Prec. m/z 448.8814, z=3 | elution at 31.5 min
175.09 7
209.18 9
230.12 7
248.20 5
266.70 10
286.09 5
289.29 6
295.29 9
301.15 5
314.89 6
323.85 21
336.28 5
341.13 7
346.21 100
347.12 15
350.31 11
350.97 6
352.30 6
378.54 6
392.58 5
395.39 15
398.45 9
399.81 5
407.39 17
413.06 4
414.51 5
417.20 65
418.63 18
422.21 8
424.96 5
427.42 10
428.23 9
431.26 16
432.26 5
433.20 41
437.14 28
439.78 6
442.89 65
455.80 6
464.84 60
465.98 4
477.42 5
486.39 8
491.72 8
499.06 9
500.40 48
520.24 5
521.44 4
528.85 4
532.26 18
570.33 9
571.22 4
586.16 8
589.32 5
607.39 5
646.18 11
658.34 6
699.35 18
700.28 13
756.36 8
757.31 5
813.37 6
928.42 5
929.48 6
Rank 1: LTHFAEGGDAGNR (99%)
PTMs: none
Error: +0.4 ppm
Explained intensity: 61%
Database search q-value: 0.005
From protein: Multisubstrate pseudouridine synthase 7 (PAPYR_1242, A0ABQ8USG0)
Peak annotations: 175.09 [y1] | 289.29 [y2] | 346.21 [y3] | 417.20 [y4] | 209.18 [y4++] | 532.26 [y5] | 266.70 [y5++] | 589.32 [y6] | 295.29 [y6++] | 646.18 [y7] | 323.85 [y7++] | 352.30 [b3] | 570.33 [b5] | 699.35 [b6] | 350.31 [b6++] | 756.36 [b7] | 813.37 [b8] | 407.39 [b8++] | 928.42 [b9] | 464.84 [b9++] | 500.40 [b10++] | 528.85 [b11++] | 398.45 [b8-H2O++] | 491.72 [b10-H2O++ or b10-NH3++] | 442.89 [precursor-H2O+++]

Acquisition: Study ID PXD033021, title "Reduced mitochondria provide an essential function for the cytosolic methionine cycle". Organism: Paratrimastix pyriformis. Digestion was done with trypsin. The instrument in this experiment was Orbitrap Fusion; ions were fragmented by CID. MS2 resolution: low (0.5 m/z tolerance).